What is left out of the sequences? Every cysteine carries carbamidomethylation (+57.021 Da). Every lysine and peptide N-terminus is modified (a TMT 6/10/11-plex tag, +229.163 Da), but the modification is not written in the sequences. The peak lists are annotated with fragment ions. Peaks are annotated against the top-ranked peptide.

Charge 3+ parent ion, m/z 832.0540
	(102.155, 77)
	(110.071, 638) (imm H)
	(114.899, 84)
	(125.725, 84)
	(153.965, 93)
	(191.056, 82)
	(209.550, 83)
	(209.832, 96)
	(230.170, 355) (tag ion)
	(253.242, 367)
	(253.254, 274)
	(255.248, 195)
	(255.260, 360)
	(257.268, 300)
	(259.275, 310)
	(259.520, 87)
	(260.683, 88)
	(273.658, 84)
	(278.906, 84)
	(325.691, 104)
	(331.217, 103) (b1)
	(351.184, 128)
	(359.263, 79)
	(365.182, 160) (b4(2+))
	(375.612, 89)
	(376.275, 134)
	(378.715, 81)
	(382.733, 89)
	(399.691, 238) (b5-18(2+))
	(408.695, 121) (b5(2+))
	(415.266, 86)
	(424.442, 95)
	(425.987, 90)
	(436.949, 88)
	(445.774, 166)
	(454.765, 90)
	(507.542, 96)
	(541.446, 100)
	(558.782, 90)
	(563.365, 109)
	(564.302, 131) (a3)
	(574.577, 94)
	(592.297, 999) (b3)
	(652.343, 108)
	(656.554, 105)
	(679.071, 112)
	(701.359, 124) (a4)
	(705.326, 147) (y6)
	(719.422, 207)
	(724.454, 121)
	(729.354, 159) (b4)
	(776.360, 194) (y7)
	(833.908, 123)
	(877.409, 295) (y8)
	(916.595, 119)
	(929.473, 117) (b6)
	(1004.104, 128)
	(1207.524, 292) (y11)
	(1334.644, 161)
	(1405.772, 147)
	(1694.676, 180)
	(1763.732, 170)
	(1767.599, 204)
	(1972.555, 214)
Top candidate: TTCHSLTEQSNETAQNSNSR - fairly high
PTMs: only the fixed ones
Monoisotopic mass: 2493.1353 Da
Error: +2.0 ppm
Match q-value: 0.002
Organism: Mytilus galloprovincialis
Precursor neutral mass: 2493.140 Da
Residues whose order the peaks leave open: T2-C3, T7-Q9, S10-E12, Q15-R20

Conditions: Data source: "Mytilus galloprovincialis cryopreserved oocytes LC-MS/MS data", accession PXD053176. Organism of origin: Mytilus galloprovincialis. Sample details: material: oocytes; multiplexed conditions: seawater control, DMSO 1.5 M, ethylene glycol 1.5 M, each cryoprotectant with flash freezing or monitored slow freezing; fraction: 2. Digestion enzyme: trypsin. Tandem mass spectra were obtained on LTQ Orbitrap Elite.